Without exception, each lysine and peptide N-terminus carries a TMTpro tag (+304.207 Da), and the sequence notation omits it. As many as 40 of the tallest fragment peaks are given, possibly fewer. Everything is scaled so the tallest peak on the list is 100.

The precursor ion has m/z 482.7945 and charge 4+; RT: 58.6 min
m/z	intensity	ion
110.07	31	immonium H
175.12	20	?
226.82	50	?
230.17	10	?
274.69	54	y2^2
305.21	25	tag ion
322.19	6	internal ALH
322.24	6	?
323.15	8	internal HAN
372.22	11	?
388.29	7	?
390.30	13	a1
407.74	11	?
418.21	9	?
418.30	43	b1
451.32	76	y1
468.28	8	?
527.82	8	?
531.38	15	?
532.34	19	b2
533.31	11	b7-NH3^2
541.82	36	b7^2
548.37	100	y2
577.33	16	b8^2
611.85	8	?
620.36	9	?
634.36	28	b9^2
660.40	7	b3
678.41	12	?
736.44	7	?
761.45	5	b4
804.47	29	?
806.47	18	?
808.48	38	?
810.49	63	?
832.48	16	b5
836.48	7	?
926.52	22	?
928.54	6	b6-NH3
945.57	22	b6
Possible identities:
* INQTALHANIPK - 0.99
Mods: only the fixed ones
Molecular formula: C74[13C]14H148N20[15N]4O23
Theoretical neutral mass: 1927.1500 Da
Mass error: -0.6 ppm
Intensity explained: 59%
Bond coverage: 11 of 11
Source protein: Probable transcriptional regulatory protein zraR (Bd3360, Q6MI19)
Neutral mass: 1927.149 Da
Residues whose order the peaks leave open: none

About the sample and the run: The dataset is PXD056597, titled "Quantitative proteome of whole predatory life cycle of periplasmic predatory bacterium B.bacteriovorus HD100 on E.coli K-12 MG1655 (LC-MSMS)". Source organism: Bdellovibrio bacteriovorus HD100. Experimental condition: strain: HD100 and K-12 MG1655; material: cell pellet; genotype: wild type; medium: Ca/HEPES buffer. Cleaved with trypsin. The instrument used was Orbitrap Fusion Lumos.